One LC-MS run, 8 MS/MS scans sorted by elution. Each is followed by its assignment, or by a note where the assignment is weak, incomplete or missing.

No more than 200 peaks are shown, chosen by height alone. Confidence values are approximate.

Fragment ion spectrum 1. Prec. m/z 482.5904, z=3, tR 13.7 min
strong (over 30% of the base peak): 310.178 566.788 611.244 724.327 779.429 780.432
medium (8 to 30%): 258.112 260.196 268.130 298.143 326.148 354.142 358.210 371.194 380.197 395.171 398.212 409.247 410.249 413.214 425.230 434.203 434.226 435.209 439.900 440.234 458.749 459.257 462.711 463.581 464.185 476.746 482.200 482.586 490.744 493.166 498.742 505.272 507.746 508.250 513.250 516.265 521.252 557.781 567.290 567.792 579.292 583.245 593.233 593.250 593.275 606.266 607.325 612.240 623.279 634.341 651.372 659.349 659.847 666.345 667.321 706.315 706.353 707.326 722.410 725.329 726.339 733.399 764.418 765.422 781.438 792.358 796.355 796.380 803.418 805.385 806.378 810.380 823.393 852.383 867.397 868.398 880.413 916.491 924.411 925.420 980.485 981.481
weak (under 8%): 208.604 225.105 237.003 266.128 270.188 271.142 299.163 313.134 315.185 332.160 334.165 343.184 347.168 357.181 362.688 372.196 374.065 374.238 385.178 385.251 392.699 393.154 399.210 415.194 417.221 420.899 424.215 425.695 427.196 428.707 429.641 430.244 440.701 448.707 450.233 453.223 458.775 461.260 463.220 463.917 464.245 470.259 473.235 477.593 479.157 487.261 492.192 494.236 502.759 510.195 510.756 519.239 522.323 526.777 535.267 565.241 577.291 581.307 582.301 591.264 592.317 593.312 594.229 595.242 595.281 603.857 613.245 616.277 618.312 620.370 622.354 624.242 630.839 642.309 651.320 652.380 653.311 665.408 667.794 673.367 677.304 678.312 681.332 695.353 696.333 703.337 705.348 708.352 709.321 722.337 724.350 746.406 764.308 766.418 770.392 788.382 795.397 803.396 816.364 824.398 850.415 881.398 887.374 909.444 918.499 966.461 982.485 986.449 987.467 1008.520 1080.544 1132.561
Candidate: AK[+114.0429]TDHGAEIVYK
Probability: 0.85
Competing matches: n/a
Formula: C63H100N18O21; Theoretical neutral mass: 1444.7310 Da; Error: +12.7 ppm; Share of listed intensity explained: 36%; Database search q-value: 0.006; Protein: Microtubule-associated protein tau (MAPT, P10636); Residues the ladder does not order: A1-K2, Y11-K12
Labelled peaks:
310.178	y2
409.247	y3
522.323	y4
651.372	y5
722.410	y6
779.429	y7
916.491	y8
458.749	y8^2
516.265	y9^2
1132.561	y10
566.788	y10^2
667.321	b5
334.165	b5^2
724.327	b6
924.411	b8
462.711	b8^2
634.341	y5-NH3
450.233	y8-NH3^2
507.746	y9-NH3^2
557.781	y10-H2O^2
398.212	b3-NH3
706.315	b6-H2O
482.586	precursor^3
354.142	int TDH
371.194	int GAEI
395.171	int HGAE
372.196	int GAEI M+1
410.249	y3 M+1
567.290	y10^2 M+1
567.792	y10^2 M+2
652.380	y5 M+1
725.329	b6 M+1
726.339	b6 M+2
780.432	y7 M+1
781.438	y7 M+2
925.420	b8 M+1

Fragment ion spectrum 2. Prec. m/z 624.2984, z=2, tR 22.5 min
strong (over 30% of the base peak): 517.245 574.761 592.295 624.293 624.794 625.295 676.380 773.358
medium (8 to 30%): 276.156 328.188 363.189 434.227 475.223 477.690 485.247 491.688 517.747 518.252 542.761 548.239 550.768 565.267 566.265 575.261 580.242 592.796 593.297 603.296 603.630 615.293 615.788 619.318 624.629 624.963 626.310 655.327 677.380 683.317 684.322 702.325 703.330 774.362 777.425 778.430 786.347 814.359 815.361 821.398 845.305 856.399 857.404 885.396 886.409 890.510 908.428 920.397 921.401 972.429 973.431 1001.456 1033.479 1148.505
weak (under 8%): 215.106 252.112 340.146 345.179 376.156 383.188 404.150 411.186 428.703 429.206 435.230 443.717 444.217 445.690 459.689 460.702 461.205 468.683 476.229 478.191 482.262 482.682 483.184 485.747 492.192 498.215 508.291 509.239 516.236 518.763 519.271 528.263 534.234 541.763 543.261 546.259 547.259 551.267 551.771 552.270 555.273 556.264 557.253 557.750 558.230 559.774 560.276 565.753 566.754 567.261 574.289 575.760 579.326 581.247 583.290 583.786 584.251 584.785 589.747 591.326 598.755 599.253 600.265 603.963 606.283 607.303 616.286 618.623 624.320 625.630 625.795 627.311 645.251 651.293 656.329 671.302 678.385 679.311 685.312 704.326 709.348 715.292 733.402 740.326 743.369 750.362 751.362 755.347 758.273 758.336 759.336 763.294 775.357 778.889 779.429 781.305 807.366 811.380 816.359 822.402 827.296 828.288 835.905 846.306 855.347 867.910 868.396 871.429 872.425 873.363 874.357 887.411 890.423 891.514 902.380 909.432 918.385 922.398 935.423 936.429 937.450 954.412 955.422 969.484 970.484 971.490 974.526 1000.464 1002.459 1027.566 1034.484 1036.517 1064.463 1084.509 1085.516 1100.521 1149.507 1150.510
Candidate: VDLM[+15.9949]AHMASKE
Probability: 0.99
Competing matches: n/a
Formula: C51H86N14O18S2; Theoretical neutral mass: 1246.5686 Da; Error: +10.9 ppm; Share of listed intensity explained: 60%; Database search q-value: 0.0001; Protein: Glyceraldehyde-3-phosphate dehydrogenase (GAPDH, P04406); Residues the ladder does not order: none
Labelled peaks:
276.156	y2
363.189	y3
434.227	y4
565.267	y5
702.325	y6
773.358	y7
920.397	y8
460.702	y8^2
1033.479	y9
517.245	y9^2
1148.505	y10
574.761	y10^2
215.106	b2
328.188	b3
475.223	b4
546.259	b5
683.317	b6
814.359	b7
885.396	b8
972.429	b9
1100.521	b10
550.768	b10^2
345.179	y3-H2O
548.239	y5-NH3
755.347	y7-H2O
856.399	y8-CH4SO
902.380	y8-H2O
428.703	y8-CH4SO^2
969.484	y9-CH4SO
485.247	y9-CH4SO^2
1084.509	y10-CH4SO
542.761	y10-CH4SO^2
565.753	y10-H2O^2
482.262	b5-CH4SO
619.318	b6-CH4SO
750.362	b7-CH4SO
821.398	b8-CH4SO
908.428	b9-CH4SO
954.412	b9-H2O
541.763	b10-H2O^2
655.327	a6
857.404	a8
592.295	precursor-CH4SO^2
615.293	precursor-H2O^2
624.293	precursor^2
340.146	int AHM
376.156	int DLM[+15.9949]
429.206	y8-CH4SO^2 M+1
435.230	y4 M+1
461.205	y8^2 M+1
476.229	b4 M+1
485.747	y9-CH4SO^2 M+1
517.747	y9^2 M+1
518.252	y9^2 M+2
543.261	y10-CH4SO^2 M+1
551.267	b10^2 M+1
551.771	b10^2 M+2
552.270	b10^2 M+3
566.265	y5 M+1
575.261	y10^2 M+1
575.760	y10^2 M+2
592.796	precursor-CH4SO^2 M+1
593.297	precursor-CH4SO^2 M+2
624.794	precursor^2 M+1
625.295	precursor^2 M+2
625.795	precursor^2 M+3
656.329	a6 M+1
684.322	b6 M+1
703.330	y6 M+1
751.362	b7-CH4SO M+1
774.362	y7 M+1
815.361	b7 M+1
816.359	b7 M+2
822.402	b8-CH4SO M+1
909.432	b9-CH4SO M+1
921.401	y8 M+1
922.398	y8 M+2
955.422	b9-H2O M+1
970.484	y9-CH4SO M+1
971.490	y9-CH4SO M+2
973.431	b9 M+1
1034.484	y9 M+1
1085.516	y10-CH4SO M+1
1149.507	y10 M+1
1150.510	y10 M+2

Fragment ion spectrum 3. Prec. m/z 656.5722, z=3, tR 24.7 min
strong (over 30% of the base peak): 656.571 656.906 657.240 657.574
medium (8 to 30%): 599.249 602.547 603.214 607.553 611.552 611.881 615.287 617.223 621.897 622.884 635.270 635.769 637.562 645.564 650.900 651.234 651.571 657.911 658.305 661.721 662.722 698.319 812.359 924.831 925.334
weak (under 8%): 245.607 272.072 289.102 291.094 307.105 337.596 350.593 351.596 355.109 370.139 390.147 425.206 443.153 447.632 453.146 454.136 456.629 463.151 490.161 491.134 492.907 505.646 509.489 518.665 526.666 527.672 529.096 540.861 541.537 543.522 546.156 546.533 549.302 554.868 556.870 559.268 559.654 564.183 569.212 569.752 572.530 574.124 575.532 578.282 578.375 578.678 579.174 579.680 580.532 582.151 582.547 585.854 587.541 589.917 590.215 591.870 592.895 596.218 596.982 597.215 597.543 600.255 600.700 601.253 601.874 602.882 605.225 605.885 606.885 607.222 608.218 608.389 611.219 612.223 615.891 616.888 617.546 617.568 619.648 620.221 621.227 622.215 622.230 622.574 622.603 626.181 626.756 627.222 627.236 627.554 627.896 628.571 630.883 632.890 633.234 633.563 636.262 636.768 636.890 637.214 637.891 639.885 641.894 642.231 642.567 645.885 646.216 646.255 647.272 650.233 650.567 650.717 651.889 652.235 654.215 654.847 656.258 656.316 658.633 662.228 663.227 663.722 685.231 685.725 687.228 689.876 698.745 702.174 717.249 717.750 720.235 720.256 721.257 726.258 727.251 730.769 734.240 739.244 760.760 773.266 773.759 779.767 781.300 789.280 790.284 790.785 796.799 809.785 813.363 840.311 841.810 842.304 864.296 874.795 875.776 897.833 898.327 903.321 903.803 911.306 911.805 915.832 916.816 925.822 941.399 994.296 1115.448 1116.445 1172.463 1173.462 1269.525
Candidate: no peptide assigned

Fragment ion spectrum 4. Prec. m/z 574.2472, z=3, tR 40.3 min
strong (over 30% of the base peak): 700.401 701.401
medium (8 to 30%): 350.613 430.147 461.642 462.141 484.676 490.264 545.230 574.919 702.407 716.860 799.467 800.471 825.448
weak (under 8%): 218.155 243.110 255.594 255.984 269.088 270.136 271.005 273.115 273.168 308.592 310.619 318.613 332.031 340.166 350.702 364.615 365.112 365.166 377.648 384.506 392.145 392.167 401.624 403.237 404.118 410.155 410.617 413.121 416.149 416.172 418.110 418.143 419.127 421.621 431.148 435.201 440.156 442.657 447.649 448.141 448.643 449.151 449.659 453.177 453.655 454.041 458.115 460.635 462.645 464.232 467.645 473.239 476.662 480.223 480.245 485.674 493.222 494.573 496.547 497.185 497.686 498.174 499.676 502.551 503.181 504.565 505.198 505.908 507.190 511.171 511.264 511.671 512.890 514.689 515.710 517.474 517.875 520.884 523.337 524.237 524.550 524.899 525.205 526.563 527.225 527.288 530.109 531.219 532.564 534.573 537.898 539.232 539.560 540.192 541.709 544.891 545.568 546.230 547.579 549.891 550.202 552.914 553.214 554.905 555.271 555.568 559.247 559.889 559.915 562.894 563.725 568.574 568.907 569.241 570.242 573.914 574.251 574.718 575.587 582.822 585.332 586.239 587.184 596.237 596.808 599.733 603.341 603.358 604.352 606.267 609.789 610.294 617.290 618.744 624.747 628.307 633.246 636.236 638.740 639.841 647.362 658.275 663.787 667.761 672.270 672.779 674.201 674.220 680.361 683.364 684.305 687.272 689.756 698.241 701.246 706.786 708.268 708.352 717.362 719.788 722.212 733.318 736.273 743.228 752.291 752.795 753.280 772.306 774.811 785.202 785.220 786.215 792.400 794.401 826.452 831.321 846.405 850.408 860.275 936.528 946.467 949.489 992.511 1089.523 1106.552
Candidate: no reliable match

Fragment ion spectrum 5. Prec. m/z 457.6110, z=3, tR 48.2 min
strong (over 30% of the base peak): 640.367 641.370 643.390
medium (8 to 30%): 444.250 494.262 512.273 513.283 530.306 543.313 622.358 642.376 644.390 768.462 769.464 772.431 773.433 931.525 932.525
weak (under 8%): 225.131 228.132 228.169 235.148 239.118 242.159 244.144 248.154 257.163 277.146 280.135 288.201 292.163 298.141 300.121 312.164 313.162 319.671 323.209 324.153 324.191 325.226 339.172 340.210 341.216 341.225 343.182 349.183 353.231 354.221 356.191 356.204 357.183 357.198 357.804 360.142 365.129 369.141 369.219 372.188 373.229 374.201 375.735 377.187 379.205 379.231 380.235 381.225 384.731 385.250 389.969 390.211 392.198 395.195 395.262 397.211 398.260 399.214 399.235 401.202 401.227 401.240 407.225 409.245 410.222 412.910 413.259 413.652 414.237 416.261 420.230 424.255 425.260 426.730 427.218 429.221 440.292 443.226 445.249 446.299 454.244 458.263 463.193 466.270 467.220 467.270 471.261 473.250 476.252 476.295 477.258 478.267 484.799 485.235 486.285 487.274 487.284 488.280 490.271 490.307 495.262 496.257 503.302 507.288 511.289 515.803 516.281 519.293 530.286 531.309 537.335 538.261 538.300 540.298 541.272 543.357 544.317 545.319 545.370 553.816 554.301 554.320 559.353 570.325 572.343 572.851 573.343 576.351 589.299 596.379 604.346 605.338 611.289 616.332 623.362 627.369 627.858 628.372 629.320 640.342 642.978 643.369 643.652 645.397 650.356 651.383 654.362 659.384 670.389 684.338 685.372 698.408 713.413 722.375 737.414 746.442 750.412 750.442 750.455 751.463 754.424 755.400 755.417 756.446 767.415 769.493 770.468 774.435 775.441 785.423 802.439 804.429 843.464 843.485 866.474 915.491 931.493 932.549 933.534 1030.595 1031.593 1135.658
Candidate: VQIVYKPVDLS[-18.0106]K
Probability: 0.45
Competing matches: VQIVYKPVD[-18.0106]LSK (0.45)
Protein: Microtubule-associated protein tau (MAPT, P10636)
Labelled peaks, taking the likeliest candidate:
444.250	y4
543.313	y5
640.367	y6
768.462	y7
384.731	y7^2
931.525	y8
466.270	y8^2
1030.595	y9
515.803	y9^2
572.343	y10^2
228.132	b2
341.216	b3
440.292	b4
427.218	y4-NH3
622.358	y6-H2O
750.442	y7-H2O
375.735	y7-H2O^2
507.288	y9-NH3^2
627.369	y11-H2O^2
627.858	y11-NH3^2
323.209	b3-H2O
324.191	b3-NH3
513.283	b9-NH3^2
604.346	b11-NH3^2
292.163	int YK
298.141	int DLS[-18.0106]
325.226	int KPV
397.211	int VDLS[-18.0106]
494.262	int PVDLS[-18.0106]
445.249	y4 M+1
495.262	int PVDLS[-18.0106] M+1
544.317	y5 M+1
545.319	y5 M+2
623.362	y6-H2O M+1
641.370	y6 M+1
642.376	y6 M+2
769.464	y7 M+1
770.468	y7 M+2
932.525	y8 M+1
933.534	y8 M+2
1031.593	y9 M+1

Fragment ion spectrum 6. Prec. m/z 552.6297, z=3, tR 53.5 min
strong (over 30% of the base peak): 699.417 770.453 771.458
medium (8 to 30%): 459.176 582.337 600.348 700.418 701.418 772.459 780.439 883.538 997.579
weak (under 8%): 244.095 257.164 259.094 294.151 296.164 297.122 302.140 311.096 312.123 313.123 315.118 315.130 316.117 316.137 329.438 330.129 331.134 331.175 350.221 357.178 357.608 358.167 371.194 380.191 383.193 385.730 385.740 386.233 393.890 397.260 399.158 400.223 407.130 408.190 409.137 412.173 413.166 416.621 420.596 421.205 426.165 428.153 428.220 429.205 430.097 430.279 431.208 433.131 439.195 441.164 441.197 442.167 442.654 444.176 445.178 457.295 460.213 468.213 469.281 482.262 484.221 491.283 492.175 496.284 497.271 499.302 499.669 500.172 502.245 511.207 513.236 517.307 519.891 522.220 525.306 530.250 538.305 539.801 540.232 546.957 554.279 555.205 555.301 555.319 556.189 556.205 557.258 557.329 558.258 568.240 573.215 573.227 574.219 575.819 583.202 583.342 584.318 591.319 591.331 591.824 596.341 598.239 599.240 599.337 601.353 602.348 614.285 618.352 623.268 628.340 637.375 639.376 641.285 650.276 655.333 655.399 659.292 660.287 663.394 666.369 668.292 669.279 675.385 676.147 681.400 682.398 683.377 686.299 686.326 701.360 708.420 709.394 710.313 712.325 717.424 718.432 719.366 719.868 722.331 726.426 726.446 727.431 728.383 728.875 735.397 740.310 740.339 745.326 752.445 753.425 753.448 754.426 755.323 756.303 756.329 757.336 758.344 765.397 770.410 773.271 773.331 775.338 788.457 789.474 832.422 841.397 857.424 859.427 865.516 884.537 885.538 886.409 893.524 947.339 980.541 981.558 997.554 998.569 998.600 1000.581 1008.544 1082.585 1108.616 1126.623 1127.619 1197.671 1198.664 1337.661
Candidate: unknown

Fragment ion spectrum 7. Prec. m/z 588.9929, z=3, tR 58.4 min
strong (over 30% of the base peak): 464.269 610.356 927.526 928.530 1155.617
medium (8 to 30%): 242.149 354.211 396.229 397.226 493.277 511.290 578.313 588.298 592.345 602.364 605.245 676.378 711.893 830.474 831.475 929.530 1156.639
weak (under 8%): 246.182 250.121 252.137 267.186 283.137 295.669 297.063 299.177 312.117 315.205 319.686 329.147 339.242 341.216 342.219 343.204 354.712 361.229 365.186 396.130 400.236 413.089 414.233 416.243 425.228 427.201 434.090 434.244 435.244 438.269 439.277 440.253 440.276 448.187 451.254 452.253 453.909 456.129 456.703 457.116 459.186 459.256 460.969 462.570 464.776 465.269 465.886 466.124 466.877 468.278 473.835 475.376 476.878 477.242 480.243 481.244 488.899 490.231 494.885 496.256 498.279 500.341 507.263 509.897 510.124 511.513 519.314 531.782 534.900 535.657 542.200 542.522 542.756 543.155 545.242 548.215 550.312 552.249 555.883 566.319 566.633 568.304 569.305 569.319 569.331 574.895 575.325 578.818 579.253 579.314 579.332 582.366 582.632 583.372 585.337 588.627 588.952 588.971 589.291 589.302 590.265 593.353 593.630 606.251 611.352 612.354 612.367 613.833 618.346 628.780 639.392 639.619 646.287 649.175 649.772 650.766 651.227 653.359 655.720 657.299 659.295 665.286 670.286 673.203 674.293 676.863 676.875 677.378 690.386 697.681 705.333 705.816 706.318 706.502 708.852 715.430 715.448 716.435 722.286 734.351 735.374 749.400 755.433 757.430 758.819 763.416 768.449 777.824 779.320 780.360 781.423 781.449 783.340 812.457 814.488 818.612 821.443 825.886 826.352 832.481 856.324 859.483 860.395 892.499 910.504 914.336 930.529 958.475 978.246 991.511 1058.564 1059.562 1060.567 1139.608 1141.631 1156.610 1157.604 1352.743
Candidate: LQTAPVPMPDLK[+114.0317]NVK
Probability: 0.55
Competing matches: LQTAPVPMPDLKNVK[+114.0317] (0.30)
Protein: Microtubule-associated protein tau (MAPT, P10636)
Labelled peaks, taking the likeliest candidate:
246.182	y2
602.364	y4
715.430	y5
830.474	y6
927.526	y7
464.269	y7^2
1058.564	y8
1155.617	y9
578.313	y9^2
676.378	y11^2
711.893	y12^2
242.149	b2
343.204	b3
414.233	b4
511.290	b5
610.356	b6
342.219	y3-H2O
585.337	y4-NH3
812.457	y6-H2O
910.504	y7-NH3
396.229	b4-H2O
493.277	b5-H2O
592.345	b6-H2O
690.386	b7-NH3
821.443	b8-NH3
315.205	a3
582.366	a6
425.228	int PVPM
568.304	int PDLK[+114.0317]
569.331	int LK[+114.0317]NV
569.305	int PDLK[+114.0317] M+1
578.818	y9^2 M+1
593.353	b6-H2O M+1
676.875	y11^2 M+1
677.378	y11^2 M+2
716.435	y5 M+1
831.475	y6 M+1
832.481	y6 M+2
928.530	y7 M+1
929.530	y7 M+2
930.529	y7 M+3
1059.562	y8 M+1
1060.567	y8 M+2
1156.610	y9 M+1
1157.604	y9 M+2

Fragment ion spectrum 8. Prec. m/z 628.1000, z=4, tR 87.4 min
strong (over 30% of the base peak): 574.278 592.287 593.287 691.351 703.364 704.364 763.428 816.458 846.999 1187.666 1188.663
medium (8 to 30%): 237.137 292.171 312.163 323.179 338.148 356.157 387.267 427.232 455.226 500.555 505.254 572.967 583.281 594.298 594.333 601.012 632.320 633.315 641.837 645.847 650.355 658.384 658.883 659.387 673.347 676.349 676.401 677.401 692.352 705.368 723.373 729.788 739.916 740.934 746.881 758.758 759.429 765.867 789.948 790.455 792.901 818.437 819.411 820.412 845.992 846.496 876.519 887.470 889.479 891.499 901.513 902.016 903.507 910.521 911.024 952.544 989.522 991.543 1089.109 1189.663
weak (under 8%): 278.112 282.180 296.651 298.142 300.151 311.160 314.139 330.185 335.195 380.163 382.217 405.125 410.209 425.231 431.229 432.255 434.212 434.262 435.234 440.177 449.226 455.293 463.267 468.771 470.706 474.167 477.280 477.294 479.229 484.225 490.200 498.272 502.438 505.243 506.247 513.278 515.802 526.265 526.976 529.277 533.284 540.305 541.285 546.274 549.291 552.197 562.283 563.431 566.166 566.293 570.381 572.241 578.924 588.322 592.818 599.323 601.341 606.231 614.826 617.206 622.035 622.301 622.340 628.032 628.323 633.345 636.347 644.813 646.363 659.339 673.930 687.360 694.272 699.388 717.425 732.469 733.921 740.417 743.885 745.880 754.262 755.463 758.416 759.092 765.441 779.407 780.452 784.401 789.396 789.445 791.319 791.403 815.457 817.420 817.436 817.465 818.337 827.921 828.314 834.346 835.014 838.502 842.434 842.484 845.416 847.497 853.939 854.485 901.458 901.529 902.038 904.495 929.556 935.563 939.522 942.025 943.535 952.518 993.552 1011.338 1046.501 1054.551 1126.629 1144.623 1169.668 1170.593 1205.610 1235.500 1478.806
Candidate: HVPGGGSVQIVYKPVDLSK[+114.0317]VTSK
Probability: 0.85
Competing matches: n/a
Formula: C113H185N29O35; Theoretical neutral mass: 2508.3588 Da; Error: +4.8 ppm; Share of listed intensity explained: 40%; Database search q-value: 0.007; Protein: Microtubule-associated protein tau (MAPT, P10636); Residues the ladder does not order: H1-V2, P3-G6, P14-V15, T21-K23
Labelled peaks:
335.195	y3
434.262	y4
676.401	y5
763.428	y6
382.217	y6^2
876.519	y7
991.543	y8
1187.666	y10
594.333	y10^2
658.384	y11^2
1478.806	y12
739.916	y12^2
789.445	y13^2
845.992	y14^2
758.416	y21^3
237.137	b2
505.254	b6
592.287	b7
296.651	b7^2
691.351	b8
819.411	b9
410.209	b9^2
817.436	b16^2
330.185	y5-NH3^2
1169.668	y10-H2O
780.452	y13-H2O^2
901.513	y15-NH3^2
574.278	b7-H2O
673.347	b8-H2O
356.157	int PGGGS
455.226	int PGGGSV
593.287	b7 M+1
658.883	y11^2 M+1
659.387	y11^2 M+2
677.401	y5 M+1
692.352	b8 M+1
740.417	y12^2 M+1
758.758	y21^3 M+1
759.092	y21^3 M+2
759.429	y21^3 M+3
820.412	b9 M+1
846.496	y14^2 M+1
846.999	y14^2 M+2
847.497	y14^2 M+3
1188.663	y10 M+1
1189.663	y10 M+2

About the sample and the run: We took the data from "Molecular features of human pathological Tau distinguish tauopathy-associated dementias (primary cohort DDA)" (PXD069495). The sample was obtained from Homo sapiens. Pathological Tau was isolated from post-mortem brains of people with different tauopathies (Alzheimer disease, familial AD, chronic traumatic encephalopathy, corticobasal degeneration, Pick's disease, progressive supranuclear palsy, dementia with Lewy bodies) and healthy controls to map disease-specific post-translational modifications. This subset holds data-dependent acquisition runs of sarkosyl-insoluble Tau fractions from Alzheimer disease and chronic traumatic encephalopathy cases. Sample conditions: material: cerebral cortex; clinical group: Alzheimer disease; extract: sarkosyl-insoluble fraction. Protein cleavage by trypsin. MS/MS acquired on timsTOF Pro.